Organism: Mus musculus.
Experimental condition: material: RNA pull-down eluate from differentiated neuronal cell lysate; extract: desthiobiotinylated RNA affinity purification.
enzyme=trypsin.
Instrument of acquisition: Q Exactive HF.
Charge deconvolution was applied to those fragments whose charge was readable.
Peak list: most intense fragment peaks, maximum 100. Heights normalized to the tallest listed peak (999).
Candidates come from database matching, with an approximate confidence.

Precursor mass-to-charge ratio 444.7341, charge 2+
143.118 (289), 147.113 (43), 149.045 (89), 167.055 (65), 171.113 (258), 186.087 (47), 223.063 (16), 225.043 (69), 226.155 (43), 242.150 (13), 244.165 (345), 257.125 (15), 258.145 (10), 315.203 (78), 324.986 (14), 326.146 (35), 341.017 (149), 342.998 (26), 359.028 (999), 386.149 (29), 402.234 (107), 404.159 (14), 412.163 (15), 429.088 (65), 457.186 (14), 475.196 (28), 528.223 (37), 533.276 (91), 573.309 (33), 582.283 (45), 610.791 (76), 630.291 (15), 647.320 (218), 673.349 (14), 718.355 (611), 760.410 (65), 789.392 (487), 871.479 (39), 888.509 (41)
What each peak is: 147.113 y1 +K, 244.165 y2 +P, 315.203 y3 +A, 402.234 y4 +S, 533.276 y5 +M, 647.320 y6 +N, 718.355 y7 +A, 789.392 y8 +A, 171.113 b2 +VA, 242.150 b3 +A, 226.155 y2-H2O, 630.291 y6-NH3, 143.118 a2, 186.087 internal AN, 257.125 internal AAN, 404.159 internal ANMS
Matches:
  VAANMSAPK: confident
Formula: C37H65N11O12S
Calculated monoisotopic mass: 887.4535 Da
Mass error: +0.2 ppm
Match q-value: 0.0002
Protein: NAC-alpha domain-containing protein 1 (Nacad, Q5SWP3)
Neutral mass: 887.454 Da
Order not fixed by the main ion series: none